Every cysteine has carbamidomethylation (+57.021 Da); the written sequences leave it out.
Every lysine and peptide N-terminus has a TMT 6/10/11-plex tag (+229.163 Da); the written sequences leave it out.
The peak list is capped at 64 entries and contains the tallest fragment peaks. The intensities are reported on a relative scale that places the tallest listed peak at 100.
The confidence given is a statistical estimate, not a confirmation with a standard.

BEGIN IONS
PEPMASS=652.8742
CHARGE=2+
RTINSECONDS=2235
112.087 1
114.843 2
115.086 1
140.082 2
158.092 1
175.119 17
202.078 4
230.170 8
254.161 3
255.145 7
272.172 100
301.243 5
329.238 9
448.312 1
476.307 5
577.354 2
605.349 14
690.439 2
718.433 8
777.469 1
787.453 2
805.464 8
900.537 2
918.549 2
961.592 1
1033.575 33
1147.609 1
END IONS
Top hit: VFELSIDPR
Assignment confidence: 0.99
PTMs: only the fixed ones; Precursor error: -0.0 ppm; Intensity explained: 96%; Backbone bonds with an ion: 8 of 8; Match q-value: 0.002; Observed mass: 1303.734 Da
Assigned peaks: 272.172 is y2; 1033.575 is b7; 175.119 is y1; 605.349 is b3; 329.238 is b1; 230.170 is whole tag; 718.433 is b4; 805.464 is b5; 255.145 is y2-NH3; 301.243 is a1; 476.307 is b2; 254.161 is y2-H2O; 577.354 is a3; 918.549 is b6; 787.453 is b5-H2O; 900.537 is b6-H2O; 690.439 is a4; 158.092 is y1-NH3; 112.087 is imm(R-NH3); 777.469 is a5; 448.312 is a2

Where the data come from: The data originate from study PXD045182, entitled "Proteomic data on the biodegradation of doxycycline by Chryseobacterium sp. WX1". The biological material was derived from Chryseobacterium sp. P567. Sample details: strain: WX1; material: cells; time: 24 h; medium: doxycycline degradation medium. enzyme=trypsin. Measured on Orbitrap Exploris 480 (HCD).